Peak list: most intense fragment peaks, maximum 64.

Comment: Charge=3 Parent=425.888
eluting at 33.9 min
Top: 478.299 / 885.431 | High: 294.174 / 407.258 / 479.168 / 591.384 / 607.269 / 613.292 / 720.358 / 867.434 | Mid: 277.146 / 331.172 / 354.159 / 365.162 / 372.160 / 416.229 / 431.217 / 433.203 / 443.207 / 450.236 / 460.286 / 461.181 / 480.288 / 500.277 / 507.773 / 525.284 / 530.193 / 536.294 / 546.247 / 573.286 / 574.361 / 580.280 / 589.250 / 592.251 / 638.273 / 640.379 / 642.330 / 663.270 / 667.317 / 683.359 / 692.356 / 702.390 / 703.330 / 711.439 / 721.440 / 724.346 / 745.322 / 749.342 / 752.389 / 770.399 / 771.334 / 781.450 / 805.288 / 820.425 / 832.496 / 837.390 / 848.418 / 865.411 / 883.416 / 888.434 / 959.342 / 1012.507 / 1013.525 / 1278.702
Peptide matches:
1. VYKDSFELKF (99%)
Modified residues: none
Chemical formula: C62H90N12O17
Calculated monoisotopic mass: 1274.6547 Da
Matched intensity: 31%
Bond coverage: 7 of 9
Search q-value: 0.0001
Protein match: Cullin-4A (CUL4A, Q13619)
Neutral mass: 1274.642 Da
Peak labels: 294.174: y2, 407.258: y3, 536.294: y4, 683.359: y5, 770.399: y6, 885.431: y7, 443.207: y7 2+, 1013.525: y8, 277.146: y2-NH3, 752.389: y6-H2O, 867.434: y7-H2O, 580.280: y9-NH3 2+, 479.168: int(DSFE)

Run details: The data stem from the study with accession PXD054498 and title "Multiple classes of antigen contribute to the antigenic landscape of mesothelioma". Species of origin: Homo sapiens. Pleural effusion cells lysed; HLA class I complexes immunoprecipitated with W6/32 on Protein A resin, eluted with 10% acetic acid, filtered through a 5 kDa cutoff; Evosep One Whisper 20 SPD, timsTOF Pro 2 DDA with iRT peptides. Sample conditions: material: pleural effusion cells; clinical group: epithelioid malignant pleural mesothelioma; extract: HLA class I peptides (W6/32 immunoprecipitation). Was there a digestion step? No, the peptides were measured without protease treatment. The spectra were recorded on Bruker Daltonics timsTOF series.